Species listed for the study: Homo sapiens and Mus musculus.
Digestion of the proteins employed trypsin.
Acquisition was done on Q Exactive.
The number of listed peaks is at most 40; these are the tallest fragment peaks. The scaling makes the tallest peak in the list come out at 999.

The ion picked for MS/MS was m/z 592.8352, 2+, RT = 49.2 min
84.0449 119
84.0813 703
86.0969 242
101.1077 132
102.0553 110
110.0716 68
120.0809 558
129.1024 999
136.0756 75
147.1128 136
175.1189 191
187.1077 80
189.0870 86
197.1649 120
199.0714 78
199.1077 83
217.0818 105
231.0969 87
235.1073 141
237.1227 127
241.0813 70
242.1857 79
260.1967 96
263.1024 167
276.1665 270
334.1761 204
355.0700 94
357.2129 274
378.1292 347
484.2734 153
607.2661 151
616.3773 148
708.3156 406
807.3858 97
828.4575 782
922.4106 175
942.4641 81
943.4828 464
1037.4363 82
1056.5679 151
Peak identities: 175.1189 is y1, 616.3773 is y5, 828.4575 is y7, 943.4828 is y8, 1056.5679 is y9, 242.1857 is b2, 357.2129 is b3, 101.1077 is a1, 84.0449 is Imm-Q-NH3, 84.0813 is Imm-K-NH3, 86.0969 is Imm-L/I
Match: KIDPDQTVIR
Certainty: 0.99
Modified residues: none
Taxon: Homo sapiens
Precursor neutral mass: 1183.656 Da
Order taken from the database: P4-D5, Q6-I9
Probable co-eluting peptide: FDDVTSEDTR (2+, m/z 592.76): 263.1024 is b2, 276.1665 is y2, 378.1292 is b3, 607.2661 is y5, 708.3156 is y6, 807.3858 is y7, 922.4106 is y8, 1037.4363 is y9